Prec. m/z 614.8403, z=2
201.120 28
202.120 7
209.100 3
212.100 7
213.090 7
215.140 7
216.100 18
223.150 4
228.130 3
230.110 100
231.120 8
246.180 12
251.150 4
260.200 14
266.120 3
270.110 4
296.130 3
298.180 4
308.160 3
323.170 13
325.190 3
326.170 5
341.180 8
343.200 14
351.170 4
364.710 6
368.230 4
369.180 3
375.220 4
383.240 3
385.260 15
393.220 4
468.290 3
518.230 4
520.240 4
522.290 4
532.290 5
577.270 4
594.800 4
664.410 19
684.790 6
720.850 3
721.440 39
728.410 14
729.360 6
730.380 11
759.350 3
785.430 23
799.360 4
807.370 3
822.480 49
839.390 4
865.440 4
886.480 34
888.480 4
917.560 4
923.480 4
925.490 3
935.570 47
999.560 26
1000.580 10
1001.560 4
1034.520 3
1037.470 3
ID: TQLTGPVM[Oxidation]PIR, confident, 99%
PTMs: oxidation on M8
Formula: C53H93N15O16S
Explained intensity: 59%
Neutral mass: 1227.666 Da
Order not fixed by the main ion series: T1-Q2, P6-V7, P9-R11
Fragment annotation:
201.120 28 none
202.120 7 a2
209.100 3 none
212.100 7 b2-H2O
213.090 7 b2-NH3
215.140 7 internal LT
216.100 18 none
223.150 4 none
228.130 3 none
230.110 100 b2
231.120 8 none
246.180 12 none
251.150 4 none
260.200 14 none
266.120 3 none
270.110 4 none
296.130 3 none
298.180 4 none
308.160 3 none
323.170 13 none
325.190 3 b3-H2O
326.170 5 b3-NH3
341.180 8 none
343.200 14 b3
351.170 4 none
364.710 6 y6++
368.230 4 y3-NH3
369.180 3 none
375.220 4 none
383.240 3 none
385.260 15 y3
393.220 4 y7++
468.290 3 y4-CH4SO
518.230 4 none
520.240 4 none
522.290 4 none
532.290 5 y4
577.270 4 none
594.800 4 none
664.410 19 y6-CH4SO
684.790 6 none
720.850 3 none
721.440 39 none
728.410 14 y6
729.360 6 none
730.380 11 none
759.350 3 none
785.430 23 y7
799.360 4 none
807.370 3 none
822.480 49 y8-CH4SO
839.390 4 none
865.440 4 none
886.480 34 y8
888.480 4 none
917.560 4 none
923.480 4 b9-H2O
925.490 3 none
935.570 47 y9-CH4SO
999.560 26 y9
1000.580 10 none
1001.560 4 none
1034.520 3 none
1037.470 3 none

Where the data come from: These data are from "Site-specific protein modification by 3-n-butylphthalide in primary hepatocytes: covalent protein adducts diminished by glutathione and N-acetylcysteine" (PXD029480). The material is from Rattus norvegicus. Peptides were produced with trypsin as the protease. Run on Q Exactive HF-X.